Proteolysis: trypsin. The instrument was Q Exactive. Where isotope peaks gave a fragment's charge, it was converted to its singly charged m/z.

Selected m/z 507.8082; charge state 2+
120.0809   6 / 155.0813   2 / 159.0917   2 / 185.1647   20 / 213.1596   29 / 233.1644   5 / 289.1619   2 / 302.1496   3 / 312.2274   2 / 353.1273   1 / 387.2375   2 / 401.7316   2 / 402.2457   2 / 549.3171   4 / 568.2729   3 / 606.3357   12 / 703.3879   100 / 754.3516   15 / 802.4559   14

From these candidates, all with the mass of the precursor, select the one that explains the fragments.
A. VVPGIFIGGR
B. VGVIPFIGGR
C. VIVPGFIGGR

Candidate C, VIVPGFIGGR.

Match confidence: almost certain
Assigned peaks: 289.1619 y3, 402.2457 y4, 549.3171 y5, 606.3357 y6, 703.3879 y7, 802.4559 y8, 401.7316 y8²⁺, 213.1596 b2, 312.2274 b3, 185.1647 a2, 155.0813 int. PG, 302.1496 int. PGF, 120.0809 Imm-F